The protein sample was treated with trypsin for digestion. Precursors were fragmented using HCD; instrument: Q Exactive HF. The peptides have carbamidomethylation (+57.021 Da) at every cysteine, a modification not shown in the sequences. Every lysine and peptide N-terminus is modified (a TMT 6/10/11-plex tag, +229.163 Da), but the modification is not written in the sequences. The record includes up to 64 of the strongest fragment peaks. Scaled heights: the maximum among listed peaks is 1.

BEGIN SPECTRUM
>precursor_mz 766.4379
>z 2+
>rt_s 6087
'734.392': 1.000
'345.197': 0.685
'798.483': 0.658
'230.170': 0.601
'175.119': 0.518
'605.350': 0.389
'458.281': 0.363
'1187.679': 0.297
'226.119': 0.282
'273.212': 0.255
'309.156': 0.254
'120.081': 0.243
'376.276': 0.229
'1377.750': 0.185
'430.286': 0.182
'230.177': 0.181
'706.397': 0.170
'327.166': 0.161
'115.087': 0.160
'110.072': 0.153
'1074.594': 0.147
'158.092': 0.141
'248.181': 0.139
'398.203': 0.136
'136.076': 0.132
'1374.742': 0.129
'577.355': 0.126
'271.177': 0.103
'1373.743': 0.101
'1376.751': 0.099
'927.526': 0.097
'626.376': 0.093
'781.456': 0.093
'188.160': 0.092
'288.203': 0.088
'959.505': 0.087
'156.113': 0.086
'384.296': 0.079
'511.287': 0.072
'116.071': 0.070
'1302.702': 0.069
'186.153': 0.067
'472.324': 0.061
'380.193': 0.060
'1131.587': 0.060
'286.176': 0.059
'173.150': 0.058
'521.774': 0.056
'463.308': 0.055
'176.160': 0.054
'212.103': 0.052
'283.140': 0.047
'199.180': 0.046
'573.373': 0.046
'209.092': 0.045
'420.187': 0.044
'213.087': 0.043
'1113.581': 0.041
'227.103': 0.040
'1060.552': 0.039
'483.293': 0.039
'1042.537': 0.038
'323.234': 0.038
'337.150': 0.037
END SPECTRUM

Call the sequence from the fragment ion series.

The precursor, m/z 766.4379 with charge state 2+, has neutral mass 1530.861 Da.

Series: y; read from: C-terminus; start: water plus a proton (19.018):
y1 175.119: +156.101 = R
y2 288.203: +113.084 = L/I
y4 472.324: +184.121 = possibly A + L/I
y5 573.373: +101.049 = T
y7 798.483: +225.110 = possibly P + Q
y8 927.526: +129.043 = E
y9 1074.594: +147.068 = F
y10 1187.679: +113.085 = L/I
From the last y ion to the intact peptide (MH+): 344.19 = D with the terminal +229.16

From the N-terminus, the b series, with one proton (1.007) as its origin:
b1 345.197: +344.190 = D with the terminal +229.16
b2 458.281: +113.084 = L/I
b3 605.350: +147.069 = F
b4 734.392: +129.042 = E
b6 959.505: +225.113 = possibly P + Q
b7 1060.552: +101.047 = T
b8 1131.587: +71.035 = A
Subtract the last b ion from the whole peptide (MH+, less water): 382.27 = unidentified residues

b 1131.587 plus y 288.203 differs from the neutral mass plus two protons by 113.09 = L/I

Result: DLFE[225.113]TALLR, incomplete where a mass is shown. L stands for leucine or isoleucine, which have the same mass.

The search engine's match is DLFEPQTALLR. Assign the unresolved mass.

PQ weighs 225.111, for the gap of 225.113.
Total: 1530.861 Da calculated, 1530.861 Da from the precursor.

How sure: 99%
Explained peaks: 175.119 y1; 288.203 y2; 472.324 y4; 573.373 y5; 798.483 y7; 927.526 y8; 1074.594 y9; 1187.679 y10; 345.197 b1; 458.281 b2; 605.350 b3; 734.392 b4; 959.505 b6; 1060.552 b7; 1131.587 b8; 158.092 y1-NH3; 271.177 y2-NH3; 781.456 y7-NH3; 1042.537 b7-H2O; 1113.581 b8-H2O; 430.286 a2; 577.355 a3; 706.397 a4; 209.092 internal-EP-H2O; 226.119 internal-PQ; 227.103 internal-EP; 286.176 internal-TAL; 309.156 internal-PQT-H2O; 327.166 internal-PQT; 398.203 internal-PQTA; 511.287 internal-PQTAL; 120.081 immonium F; 230.170 whole tag